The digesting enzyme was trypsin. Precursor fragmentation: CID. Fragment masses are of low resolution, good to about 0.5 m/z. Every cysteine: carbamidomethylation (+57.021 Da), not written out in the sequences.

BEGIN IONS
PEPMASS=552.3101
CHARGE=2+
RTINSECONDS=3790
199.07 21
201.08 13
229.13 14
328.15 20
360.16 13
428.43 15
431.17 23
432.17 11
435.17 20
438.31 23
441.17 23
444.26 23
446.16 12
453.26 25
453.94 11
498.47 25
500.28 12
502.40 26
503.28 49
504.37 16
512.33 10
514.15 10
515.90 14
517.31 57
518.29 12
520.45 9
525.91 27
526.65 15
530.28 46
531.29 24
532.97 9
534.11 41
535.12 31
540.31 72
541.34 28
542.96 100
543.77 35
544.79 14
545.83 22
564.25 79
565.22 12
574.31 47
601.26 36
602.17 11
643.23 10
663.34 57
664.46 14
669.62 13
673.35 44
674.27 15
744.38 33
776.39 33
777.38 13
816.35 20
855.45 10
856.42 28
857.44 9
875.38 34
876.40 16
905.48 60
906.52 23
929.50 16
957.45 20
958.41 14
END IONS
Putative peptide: VVELVEM[Oxidation]LR
Probability: 0.99
Close rivals: n/a
Molecular formula: C48H86N12O15S; Precursor mass error: +0.0 ppm; Share of listed intensity explained: 42%; Bonds covered: 8 of 8
Identified fragments: {"199.07": "b(2)+", "328.15": "b(3)+", "435.17": "y(3)+", "441.17": "b(4)+", "453.26": "y(7)++", "503.28": "y(8)++", "512.33": "a(5)+", "540.31": "b(5)+", "541.34": "b(5)+ M+1", "542.96": "precursor-H2O++", "564.25": "y(4)+", "565.22": "y(4)+ M+1", "663.34": "y(5)+", "664.46": "y(5)+ M+1", "776.39": "y(6)+", "777.38": "y(6)+ M+1", "816.35": "b(7)+", "905.48": "y(7)+", "906.52": "y(7)+ M+1", "929.50": "b(8)+"}